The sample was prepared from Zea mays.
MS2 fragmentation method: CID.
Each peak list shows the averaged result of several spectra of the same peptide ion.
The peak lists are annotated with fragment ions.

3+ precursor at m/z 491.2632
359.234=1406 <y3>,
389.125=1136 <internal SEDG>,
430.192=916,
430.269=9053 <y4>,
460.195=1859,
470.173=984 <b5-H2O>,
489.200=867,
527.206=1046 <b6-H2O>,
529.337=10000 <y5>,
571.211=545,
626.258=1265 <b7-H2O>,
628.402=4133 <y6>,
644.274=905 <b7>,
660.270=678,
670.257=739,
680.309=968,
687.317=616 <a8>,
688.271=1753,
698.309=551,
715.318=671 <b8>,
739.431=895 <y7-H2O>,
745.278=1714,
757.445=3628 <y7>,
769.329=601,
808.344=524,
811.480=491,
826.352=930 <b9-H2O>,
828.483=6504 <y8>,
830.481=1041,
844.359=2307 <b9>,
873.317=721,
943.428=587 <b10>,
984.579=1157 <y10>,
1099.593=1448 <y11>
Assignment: GVSEDGVAEVVAALR (firm)
PTMs: none | Formula: C62H106N18O23 | Theoretical neutral mass: 1470.7678 Da | Intensity explained: 78% | Order not fixed by the main ion series: G1-E4, G6-V7, A13-R15